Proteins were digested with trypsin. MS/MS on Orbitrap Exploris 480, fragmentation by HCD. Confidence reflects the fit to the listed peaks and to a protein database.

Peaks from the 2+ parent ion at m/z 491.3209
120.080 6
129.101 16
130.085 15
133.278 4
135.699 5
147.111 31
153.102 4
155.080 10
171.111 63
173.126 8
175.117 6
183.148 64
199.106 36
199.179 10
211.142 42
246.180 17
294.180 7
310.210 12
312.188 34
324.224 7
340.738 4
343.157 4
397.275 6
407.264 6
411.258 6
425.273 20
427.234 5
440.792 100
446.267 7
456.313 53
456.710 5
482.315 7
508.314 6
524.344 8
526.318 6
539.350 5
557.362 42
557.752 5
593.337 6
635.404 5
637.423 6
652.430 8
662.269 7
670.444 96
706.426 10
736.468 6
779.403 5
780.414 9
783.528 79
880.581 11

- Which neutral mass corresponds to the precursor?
  Evaluating 2 × (m/z − 1.00728) gives 980.627 Da.

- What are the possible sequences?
  TPILTPLVK [secure]

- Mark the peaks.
  - y1, 147.111
- y2, 246.180
- y4, 456.313
- y5, 557.362
- y6, 670.444
- y7, 783.528
- y8, 880.581
- y8++, 440.792
- b2, 199.106
- b3, 312.188
- b4, 425.273
- b5, 526.318
- y1-H2O, 129.101
- y1-NH3, 130.085
- y5-H2O, 539.350
- y6-H2O, 652.430
- b3-H2O, 294.180
- b4-H2O, 407.264
- b5-H2O, 508.314
- a2, 171.111
- a4, 397.275
- p-H2O++, 482.315
- PI-CO internal, 183.148
- PI internal, 211.142
- PLV internal, 310.210
- PIL internal, 324.224
- TPLV internal, 411.258
- PILTPL internal, 635.404

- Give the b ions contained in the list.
  b2, b3, b4 and b5.